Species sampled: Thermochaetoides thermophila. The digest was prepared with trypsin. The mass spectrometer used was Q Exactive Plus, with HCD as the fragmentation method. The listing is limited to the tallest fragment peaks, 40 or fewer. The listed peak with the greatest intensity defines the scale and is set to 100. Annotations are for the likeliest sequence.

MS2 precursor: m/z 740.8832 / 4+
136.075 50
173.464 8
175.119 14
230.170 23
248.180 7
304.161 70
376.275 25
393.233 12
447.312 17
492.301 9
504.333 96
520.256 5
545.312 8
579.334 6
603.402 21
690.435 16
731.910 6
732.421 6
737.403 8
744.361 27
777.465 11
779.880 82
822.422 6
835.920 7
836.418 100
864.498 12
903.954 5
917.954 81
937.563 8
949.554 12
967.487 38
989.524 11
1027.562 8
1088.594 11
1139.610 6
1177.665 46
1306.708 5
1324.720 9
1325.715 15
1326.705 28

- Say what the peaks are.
  y1 +K[TMT6plex]	376.275
y2 +A	447.312
y3 +G	504.333
y4 +V	603.402
y5 +S	690.435
y6 +S	777.465
y7 +S	864.498
y8 +Y	1027.562
y12^2	737.403
b12^2	744.361
b13^2 +A	779.880
b14^2 +I	836.418
b15^2 +Y	917.954
b16^2 +V	967.487
Imm-Y	136.075
cleaved tag	230.170

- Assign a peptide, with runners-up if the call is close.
  [TMT6plex]-STTPDRDPATSEAIYVYSSSVGAK[TMT6plex] - firm

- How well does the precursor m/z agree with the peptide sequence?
  The theoretical value, m/z 740.8868, yields a relative error of -4.8 ppm.

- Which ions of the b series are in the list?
  b12, b13, b14, b15 and b16.